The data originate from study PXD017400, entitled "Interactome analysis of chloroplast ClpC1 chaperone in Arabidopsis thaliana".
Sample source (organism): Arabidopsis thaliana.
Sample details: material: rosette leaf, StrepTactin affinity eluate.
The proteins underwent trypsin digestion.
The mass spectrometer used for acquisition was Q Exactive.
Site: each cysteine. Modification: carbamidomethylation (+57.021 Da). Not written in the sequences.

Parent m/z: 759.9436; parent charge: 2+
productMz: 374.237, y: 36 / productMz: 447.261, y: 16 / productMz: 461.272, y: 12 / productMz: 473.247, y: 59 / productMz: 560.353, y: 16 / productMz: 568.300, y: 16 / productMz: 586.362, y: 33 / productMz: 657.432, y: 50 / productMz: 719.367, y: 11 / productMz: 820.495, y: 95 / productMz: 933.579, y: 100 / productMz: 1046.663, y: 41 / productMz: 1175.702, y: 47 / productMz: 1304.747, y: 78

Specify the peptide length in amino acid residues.
The peptide is 13 residues long.

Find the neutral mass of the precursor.
The expression (m/z − 1.00728) × 2 evaluates to 1517.873 Da.

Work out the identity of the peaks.
933.579: y8
820.495: y7
1304.747: y11
657.432: y6
1175.702: y10
1046.663: y9
374.237: y3
568.300: b5-H2O
447.261: internal-YALV

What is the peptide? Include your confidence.
TLEEILYALVVQK (secure)